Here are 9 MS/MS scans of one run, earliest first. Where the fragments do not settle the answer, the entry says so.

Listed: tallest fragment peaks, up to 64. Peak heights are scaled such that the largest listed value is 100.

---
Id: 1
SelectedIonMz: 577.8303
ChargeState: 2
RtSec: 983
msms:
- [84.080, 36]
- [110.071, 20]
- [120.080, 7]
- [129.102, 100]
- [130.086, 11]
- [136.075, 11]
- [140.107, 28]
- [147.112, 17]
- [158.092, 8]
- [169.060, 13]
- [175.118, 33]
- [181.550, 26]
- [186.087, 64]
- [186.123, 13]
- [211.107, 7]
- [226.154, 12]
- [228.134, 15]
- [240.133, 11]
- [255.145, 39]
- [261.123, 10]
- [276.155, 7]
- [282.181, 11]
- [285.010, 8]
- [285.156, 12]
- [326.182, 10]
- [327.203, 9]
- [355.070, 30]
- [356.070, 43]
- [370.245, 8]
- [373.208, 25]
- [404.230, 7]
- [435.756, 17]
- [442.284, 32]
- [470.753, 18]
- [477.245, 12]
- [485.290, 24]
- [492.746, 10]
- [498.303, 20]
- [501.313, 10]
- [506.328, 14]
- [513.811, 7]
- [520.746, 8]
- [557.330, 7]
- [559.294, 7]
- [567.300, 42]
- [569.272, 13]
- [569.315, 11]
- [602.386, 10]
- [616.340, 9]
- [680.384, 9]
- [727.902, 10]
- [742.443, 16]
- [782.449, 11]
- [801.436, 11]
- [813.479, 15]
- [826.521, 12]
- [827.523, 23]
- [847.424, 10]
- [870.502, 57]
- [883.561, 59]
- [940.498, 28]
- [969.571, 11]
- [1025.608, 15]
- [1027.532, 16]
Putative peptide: ANVGAGKK[Propionyl]PKE, good, 85%; else another sequence or form, speculative, 15%
Precursor mass error: +0.5 ppm
Bonds covered: 7 of 10
From protein: Small ribosomal subunit protein eS24 (RPS24, P62847)
Assigned peaks:
- y(2), 276.155
- y(3), 373.208
- y(4), 557.330
- y(6), 742.443
- y(7), 813.479
- y(8), 870.502
- y(8) 2+, 435.756
- y(9), 969.571
- y(9) 2+, 485.290
- b(2), 186.087
- b(3), 285.156
- b(8), 782.449
- b(2)-NH3, 169.060
- a(2), 158.092
- p-NH3 2+, 569.315
- int VGA, 228.134
- int GKK[Propionyl], 370.245
- Imm-K-NH3, 84.080

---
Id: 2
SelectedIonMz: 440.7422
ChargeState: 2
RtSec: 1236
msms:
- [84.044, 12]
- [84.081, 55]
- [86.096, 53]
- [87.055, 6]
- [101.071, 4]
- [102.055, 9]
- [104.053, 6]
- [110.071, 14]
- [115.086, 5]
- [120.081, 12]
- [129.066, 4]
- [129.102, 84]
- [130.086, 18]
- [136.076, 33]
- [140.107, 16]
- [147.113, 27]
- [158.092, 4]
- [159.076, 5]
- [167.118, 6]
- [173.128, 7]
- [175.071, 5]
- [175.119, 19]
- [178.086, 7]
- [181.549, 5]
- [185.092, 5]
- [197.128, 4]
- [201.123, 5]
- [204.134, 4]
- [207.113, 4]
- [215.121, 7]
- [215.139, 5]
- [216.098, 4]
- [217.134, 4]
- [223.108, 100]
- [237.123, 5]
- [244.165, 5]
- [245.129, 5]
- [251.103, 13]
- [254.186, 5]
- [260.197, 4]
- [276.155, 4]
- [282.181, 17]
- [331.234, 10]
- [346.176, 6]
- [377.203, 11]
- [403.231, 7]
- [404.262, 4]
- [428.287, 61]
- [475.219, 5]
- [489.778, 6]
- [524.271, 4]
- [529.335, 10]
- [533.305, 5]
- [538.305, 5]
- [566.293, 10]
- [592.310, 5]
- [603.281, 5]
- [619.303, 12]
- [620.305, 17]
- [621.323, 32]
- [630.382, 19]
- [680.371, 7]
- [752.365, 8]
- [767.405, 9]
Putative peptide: SYTTPK[Propionyl]K, good, 90%
Precursor mass error: -0.4 ppm
Bonds covered: 5 of 6
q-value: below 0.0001
From protein: Ubiquitin-ribosomal protein eS31 fusion protein (RPS27A, P62979)
Assigned peaks:
- y(1), 147.113
- y(2), 331.234
- y(3), 428.287
- y(4), 529.335
- y(5), 630.382
- b(2), 251.103
- y(1)-H2O, 129.102
- y(1)-NH3, 130.086
- a(2), 223.108
- Imm-K-NH3, 84.081
- Imm-Y, 136.076

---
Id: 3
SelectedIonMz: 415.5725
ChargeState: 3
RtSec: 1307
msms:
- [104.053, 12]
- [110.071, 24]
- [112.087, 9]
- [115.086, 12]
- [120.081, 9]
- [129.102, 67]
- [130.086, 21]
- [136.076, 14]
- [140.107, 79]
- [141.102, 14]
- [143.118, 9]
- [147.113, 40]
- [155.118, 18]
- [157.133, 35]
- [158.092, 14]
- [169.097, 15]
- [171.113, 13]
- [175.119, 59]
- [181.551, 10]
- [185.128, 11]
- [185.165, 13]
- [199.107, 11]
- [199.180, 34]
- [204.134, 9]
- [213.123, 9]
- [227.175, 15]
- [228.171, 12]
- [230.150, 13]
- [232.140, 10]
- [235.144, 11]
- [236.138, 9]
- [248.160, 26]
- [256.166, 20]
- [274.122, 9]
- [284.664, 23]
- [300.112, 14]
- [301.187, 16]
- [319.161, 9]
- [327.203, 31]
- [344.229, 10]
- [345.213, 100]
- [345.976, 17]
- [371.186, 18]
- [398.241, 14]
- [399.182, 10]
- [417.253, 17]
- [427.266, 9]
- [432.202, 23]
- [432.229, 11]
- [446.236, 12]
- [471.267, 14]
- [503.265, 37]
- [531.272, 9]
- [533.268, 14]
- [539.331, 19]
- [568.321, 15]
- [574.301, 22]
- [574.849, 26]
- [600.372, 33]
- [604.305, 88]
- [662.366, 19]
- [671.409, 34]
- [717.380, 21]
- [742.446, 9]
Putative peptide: KTAMAAAK[Propionyl]APTK, good, 90%
Precursor mass error: -0.1 ppm
Bonds covered: 9 of 11
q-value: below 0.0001
From protein: Large ribosomal subunit protein eL24 (RPL24, P83731)
Assigned peaks:
- y(1), 147.113
- y(2), 248.160
- y(3), 345.213
- y(5), 600.372
- y(6), 671.409
- y(7), 742.446
- b(2), 230.150
- b(3), 301.187
- b(4), 432.229
- b(5), 503.265
- b(6), 574.301
- y(1)-H2O, 129.102
- y(1)-NH3, 130.086
- y(3)-H2O, 327.203
- y(4)-H2O, 398.241
- b(2)-NH3, 213.123
- int AMA, 274.122
- Imm-M, 104.053

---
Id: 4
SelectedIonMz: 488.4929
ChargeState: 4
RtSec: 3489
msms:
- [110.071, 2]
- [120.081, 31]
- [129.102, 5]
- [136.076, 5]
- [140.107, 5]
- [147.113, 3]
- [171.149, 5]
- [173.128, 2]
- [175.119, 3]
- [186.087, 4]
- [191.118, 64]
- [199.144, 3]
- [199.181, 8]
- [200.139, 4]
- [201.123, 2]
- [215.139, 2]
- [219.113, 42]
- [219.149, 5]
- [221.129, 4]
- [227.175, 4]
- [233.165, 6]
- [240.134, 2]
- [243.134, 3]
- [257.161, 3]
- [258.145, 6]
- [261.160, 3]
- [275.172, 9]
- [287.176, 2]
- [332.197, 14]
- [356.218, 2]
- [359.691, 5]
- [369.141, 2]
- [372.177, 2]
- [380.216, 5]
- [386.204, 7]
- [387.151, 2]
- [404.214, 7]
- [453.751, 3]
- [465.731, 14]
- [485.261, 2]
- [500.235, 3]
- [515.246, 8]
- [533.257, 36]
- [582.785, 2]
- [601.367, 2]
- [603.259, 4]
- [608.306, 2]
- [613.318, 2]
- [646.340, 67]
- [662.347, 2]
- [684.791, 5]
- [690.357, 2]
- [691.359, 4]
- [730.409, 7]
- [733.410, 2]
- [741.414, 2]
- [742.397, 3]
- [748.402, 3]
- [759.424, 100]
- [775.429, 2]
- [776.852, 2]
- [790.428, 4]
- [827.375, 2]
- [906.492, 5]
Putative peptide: VVVTK[Propionyl]YC[Carbamidomethyl]DPDSYHRR, tentative, 40%; else another sequence or form, tentative, 60%
Assigned peaks:
- y(1), 175.119
- y(5) 2+, 359.691
- y(7) 2+, 465.731
- y(9) 2+, 603.259
- y(10) 2+, 684.791
- y(11) 2+, 776.852
- y(12) 2+, 827.375
- b(2), 199.144
- a(2), 171.149
- Imm-H, 110.071
- Imm-Y, 136.076

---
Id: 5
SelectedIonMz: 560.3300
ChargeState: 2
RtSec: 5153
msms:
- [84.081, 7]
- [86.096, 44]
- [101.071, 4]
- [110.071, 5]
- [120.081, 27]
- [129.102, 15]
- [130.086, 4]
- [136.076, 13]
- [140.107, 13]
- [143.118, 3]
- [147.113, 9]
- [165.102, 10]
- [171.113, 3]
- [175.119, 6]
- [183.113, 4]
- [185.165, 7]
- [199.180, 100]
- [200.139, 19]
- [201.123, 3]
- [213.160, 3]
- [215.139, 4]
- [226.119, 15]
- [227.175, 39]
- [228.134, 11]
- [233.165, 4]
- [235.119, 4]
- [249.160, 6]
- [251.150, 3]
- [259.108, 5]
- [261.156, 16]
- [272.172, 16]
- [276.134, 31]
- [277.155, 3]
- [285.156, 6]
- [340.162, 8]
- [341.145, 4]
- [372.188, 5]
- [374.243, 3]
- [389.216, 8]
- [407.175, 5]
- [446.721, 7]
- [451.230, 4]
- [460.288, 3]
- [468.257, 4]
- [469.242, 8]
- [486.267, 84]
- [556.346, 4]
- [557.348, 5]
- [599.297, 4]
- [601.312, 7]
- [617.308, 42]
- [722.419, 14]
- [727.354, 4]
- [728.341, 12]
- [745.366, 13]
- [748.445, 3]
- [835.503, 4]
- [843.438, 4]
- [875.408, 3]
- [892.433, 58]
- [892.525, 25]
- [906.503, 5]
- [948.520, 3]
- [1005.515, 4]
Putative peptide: NLGLYVK[Propionyl]TR, tentative, 55%; else another sequence or form, tentative, 45%
Assigned peaks:
- y(1), 175.119
- y(3), 460.288
- y(5), 722.419
- y(6), 835.503
- y(7), 892.525
- b(2), 228.134
- b(3), 285.156
- a(2), 200.139
- Imm-L/I, 86.096
- Imm-Y, 136.076

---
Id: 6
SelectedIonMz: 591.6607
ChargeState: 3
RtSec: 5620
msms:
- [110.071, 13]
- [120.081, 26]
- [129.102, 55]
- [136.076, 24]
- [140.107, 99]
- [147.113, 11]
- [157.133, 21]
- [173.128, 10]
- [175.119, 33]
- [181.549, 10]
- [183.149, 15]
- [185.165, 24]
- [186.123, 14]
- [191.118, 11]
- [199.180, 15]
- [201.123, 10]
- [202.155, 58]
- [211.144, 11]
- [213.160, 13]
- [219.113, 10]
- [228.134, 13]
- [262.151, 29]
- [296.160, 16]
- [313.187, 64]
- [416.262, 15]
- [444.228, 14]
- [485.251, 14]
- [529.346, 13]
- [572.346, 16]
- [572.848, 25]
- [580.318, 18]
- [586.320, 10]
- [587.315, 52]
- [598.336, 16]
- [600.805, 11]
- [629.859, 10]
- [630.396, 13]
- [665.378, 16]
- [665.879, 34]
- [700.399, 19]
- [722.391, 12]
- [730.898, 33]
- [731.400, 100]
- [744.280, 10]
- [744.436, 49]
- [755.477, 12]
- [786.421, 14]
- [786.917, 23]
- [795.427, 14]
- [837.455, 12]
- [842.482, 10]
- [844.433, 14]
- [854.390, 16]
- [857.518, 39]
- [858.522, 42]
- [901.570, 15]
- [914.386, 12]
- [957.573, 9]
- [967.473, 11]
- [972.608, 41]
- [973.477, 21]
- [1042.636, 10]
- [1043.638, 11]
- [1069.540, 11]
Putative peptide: K[Propionyl]QMADTGKLNTLLQR, good, 90%
Precursor mass error: -0.7 ppm
Bonds covered: 11 of 14
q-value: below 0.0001
From protein: Heterogeneous nuclear ribonucleoprotein U (HNRNPU, Q00839)
Assigned peaks:
- y(1), 175.119
- y(3), 416.262
- y(4), 529.346
- y(5), 630.396
- y(6), 744.436
- y(7), 857.518
- y(9), 1042.636
- y(10) 2+, 572.346
- y(11) 2+, 629.859
- y(12) 2+, 665.378
- y(13) 2+, 730.898
- b(2), 313.187
- b(3), 444.228
- y(13)-NH3 2+, 722.391
- y(14)-NH3 2+, 786.421
- b(2)-NH3, 296.160
- a(1), 157.133
- y(14)-NH3 2+ isotope, 786.917
- y(7) isotope, 858.522
- y(9) isotope, 1043.638

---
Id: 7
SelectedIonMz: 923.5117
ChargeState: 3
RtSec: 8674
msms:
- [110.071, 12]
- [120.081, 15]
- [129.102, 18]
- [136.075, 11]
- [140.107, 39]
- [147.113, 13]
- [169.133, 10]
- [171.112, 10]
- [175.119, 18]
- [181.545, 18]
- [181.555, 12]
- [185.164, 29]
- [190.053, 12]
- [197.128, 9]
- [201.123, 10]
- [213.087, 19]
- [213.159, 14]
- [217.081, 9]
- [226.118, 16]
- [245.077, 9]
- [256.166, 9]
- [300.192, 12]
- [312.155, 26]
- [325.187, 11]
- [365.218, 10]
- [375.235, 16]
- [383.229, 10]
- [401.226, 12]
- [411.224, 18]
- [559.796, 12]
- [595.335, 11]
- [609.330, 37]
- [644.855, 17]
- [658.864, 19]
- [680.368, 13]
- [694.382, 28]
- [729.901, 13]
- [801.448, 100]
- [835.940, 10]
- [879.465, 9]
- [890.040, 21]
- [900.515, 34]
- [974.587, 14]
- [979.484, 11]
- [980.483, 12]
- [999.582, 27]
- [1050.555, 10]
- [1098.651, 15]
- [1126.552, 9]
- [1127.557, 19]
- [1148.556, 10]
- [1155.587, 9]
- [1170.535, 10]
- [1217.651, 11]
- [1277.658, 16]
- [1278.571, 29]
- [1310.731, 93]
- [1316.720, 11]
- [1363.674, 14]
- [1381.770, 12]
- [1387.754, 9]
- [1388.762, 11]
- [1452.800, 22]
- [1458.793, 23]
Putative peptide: VPQIEVETHK[Propionyl]VAAPDVVVPTLDTVR, fair, 65%; else another sequence or form, speculative, 35%
Assigned peaks:
- y(1), 175.119
- y(3), 375.235
- y(7), 801.448
- y(7) 2+, 401.226
- y(8), 900.515
- y(9), 999.582
- y(10), 1098.651
- y(12), 1310.731
- y(13), 1381.770
- y(14), 1452.800
- b(2), 197.128
- b(3), 325.187
- b(10), 1217.651
- b(10) 2+, 609.330
- b(11), 1316.720
- b(11) 2+, 658.864
- b(12), 1387.754
- b(12) 2+, 694.382
- b(13), 1458.793
- b(13) 2+, 729.901
- b(15) 2+, 835.940
- a(2), 169.133
- int VA, 171.112
- int TV, 201.123
- int PD, 213.087
- int DT, 217.081
- int PQ, 226.118
- int PDV, 312.155
- int PDVV, 411.224
- Imm-H, 110.071
- b(12) isotope, 1388.762

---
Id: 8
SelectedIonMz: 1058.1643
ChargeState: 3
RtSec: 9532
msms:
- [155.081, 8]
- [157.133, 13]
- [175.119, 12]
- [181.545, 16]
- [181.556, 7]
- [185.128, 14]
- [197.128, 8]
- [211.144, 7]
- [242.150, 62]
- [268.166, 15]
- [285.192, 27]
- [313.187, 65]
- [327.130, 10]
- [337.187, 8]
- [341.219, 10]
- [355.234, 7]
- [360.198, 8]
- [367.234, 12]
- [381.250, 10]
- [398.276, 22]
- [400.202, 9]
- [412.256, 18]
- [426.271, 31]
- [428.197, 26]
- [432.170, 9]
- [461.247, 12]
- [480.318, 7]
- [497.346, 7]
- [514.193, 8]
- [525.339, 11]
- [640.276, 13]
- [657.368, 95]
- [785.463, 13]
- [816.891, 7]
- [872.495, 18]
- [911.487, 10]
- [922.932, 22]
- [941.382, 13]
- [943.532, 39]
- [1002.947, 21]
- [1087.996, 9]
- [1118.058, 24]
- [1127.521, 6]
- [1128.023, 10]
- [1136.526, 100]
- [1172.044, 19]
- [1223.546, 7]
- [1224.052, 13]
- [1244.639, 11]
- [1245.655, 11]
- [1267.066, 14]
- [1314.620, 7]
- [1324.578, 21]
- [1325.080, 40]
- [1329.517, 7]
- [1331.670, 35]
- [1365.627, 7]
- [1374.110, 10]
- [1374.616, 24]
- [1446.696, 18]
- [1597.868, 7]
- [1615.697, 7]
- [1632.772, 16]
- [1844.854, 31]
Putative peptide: GDATVSYEDPPTAKAAVEWFDGKDFQGSK[Propionyl], speculative, 35%; else HQRTHAGPPTPPC[Carbamidomethyl]PTC[Carbamidomethyl]GFRC[Carbamidomethyl]C[Carbamidomethyl]TPRPAR, speculative, 10%; else GDATVSYEDPPTAK[Propionyl]AAVEWFDGKDFQGSK, speculative, 5%; else another sequence or form, tentative, 50%
Assigned peaks for the leading candidate:
- y(20) 2+, 1118.058
- y(1)-H2O, 185.128
- b(4)-H2O, 327.130
- b(24)-H2O 2+, 1267.066

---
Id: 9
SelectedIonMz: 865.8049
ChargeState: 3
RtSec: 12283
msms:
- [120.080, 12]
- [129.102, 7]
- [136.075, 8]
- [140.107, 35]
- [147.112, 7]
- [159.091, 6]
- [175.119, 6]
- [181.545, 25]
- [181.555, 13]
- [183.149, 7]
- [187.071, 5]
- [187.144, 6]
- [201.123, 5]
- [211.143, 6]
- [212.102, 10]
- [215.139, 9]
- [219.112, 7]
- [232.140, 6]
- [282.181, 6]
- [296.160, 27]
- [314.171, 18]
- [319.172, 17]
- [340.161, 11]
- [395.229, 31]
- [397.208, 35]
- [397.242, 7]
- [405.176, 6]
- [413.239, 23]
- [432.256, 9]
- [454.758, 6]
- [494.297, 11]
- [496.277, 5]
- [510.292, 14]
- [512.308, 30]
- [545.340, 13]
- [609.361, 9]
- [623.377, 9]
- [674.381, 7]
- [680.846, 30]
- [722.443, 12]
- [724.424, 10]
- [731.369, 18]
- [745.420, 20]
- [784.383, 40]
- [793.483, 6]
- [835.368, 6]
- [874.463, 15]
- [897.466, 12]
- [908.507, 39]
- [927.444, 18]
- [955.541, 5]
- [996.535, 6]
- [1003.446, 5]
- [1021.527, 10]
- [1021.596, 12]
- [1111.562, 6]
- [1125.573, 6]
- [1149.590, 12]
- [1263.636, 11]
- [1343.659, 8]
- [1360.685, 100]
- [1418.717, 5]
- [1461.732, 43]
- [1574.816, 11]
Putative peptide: EK[Propionyl]VVPLADIITPNQFEAELLSGR, good, 90%
Precursor mass error: -1.0 ppm
Bonds covered: 21 of 22
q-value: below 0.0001
From protein: Pyridoxal kinase (PDXK, O00764)
Assigned peaks:
- y(1), 175.119
- y(2), 232.140
- y(3), 319.172
- y(4), 432.256
- y(5), 545.340
- y(6), 674.381
- y(7), 745.420
- y(8), 874.463
- y(9), 1021.527
- y(10), 1149.590
- y(11), 1263.636
- y(12), 1360.685
- y(12) 2+, 680.846
- y(13), 1461.732
- y(13) 2+, 731.369
- y(14), 1574.816
- b(2), 314.171
- b(3), 413.239
- b(4), 512.308
- b(5), 609.361
- b(6), 722.443
- b(7), 793.483
- b(7) 2+, 397.242
- b(8), 908.507
- b(8) 2+, 454.758
- b(9), 1021.596
- y(12)-NH3, 1343.659
- b(2)-H2O, 296.160
- b(3)-H2O, 395.229
- b(4)-H2O, 494.297
- int PL-CO, 183.149
- int AD, 187.071
- int IT-CO, 187.144
- int LS, 201.123
- int PL, 211.143
- int PN, 212.102
- int IT, 215.139
- int PLA, 282.181
- int PNQ, 340.161
- int PLAD, 397.208
- int QFE, 405.176
- int PLADI, 510.292
- int PLADII, 623.377
- Imm-F, 120.080

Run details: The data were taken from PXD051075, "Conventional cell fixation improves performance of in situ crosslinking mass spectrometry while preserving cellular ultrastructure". Species in the dataset: Escherichia coli and Homo sapiens. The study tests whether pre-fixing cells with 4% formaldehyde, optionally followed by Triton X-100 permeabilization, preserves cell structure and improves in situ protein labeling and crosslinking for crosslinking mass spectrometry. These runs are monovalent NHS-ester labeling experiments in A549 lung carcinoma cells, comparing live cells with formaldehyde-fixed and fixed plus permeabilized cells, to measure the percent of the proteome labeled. Peptides were produced with trypsin as the protease. Note that the data were acquired on Orbitrap Eclipse with HCD fragmentation.